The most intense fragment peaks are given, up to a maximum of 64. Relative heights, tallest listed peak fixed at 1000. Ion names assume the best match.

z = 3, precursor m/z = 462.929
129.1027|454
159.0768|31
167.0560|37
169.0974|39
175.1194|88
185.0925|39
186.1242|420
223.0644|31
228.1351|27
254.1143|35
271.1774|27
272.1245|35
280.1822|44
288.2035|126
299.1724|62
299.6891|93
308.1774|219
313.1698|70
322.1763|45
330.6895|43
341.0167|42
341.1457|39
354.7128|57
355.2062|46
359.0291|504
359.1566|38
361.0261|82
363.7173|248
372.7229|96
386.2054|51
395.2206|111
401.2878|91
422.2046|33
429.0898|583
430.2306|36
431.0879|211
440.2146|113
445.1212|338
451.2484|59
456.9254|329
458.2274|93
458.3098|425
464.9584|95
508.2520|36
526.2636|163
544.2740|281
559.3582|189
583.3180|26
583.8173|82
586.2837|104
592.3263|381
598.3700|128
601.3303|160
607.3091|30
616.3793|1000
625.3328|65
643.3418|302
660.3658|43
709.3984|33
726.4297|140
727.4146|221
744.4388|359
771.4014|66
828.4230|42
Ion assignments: internal-GT at 159.0768 | b2-NH3 at 169.0974 | y1 at 175.1194 | internal-PS at 185.0925 | b2 at 186.1242 | internal-VQ at 228.1351 | internal-PSS-H2O at 254.1143 | y2-NH3 at 271.1774 | internal-PSS at 272.1245 | y5++ at 280.1822 | y2 at 288.2035 | y6-H2O++ at 299.6891 | b7-H2O++ at 313.1698 | b7++ at 322.1763 | internal-PSSS at 359.1566 | y7-H2O++ at 363.7173 | y7++ at 372.7229 | b8++ at 386.2054 | y3 at 401.2878 | b5-NH3 at 440.2146 | precursor-H2O+++ at 456.9254 | internal-PSSSV at 458.2274 | y4 at 458.3098 | b6-H2O at 526.2636 | b6 at 544.2740 | y5 at 559.3582 | internal-PSSSVQ at 586.2837 | y12-H2O++ at 592.3263 | y6-H2O at 598.3700 | y12++ at 601.3303 | y6 at 616.3793 | b7-H2O at 625.3328 | b7 at 643.3418 | y7-H2O at 726.4297 | y7-NH3 at 727.4146 | y7 at 744.4388 | b8 at 771.4014 | b9 at 828.4230
Proposed peptides: {"GKPSSSVQGTGLIR": 0.99}
Molecular formula: C58H103N19O20; Calculated mass: 1385.7627 Da; Source protein: Rho GTPase-activating protein 12 (ARHGAP12, Q8IWW6); Species: Homo sapiens; Precursor neutral mass: 1385.765 Da; Residues the ladder does not order: G1-K2, P3-S6

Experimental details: The material is from Homo sapiens. MS/MS fragmentation: HCD.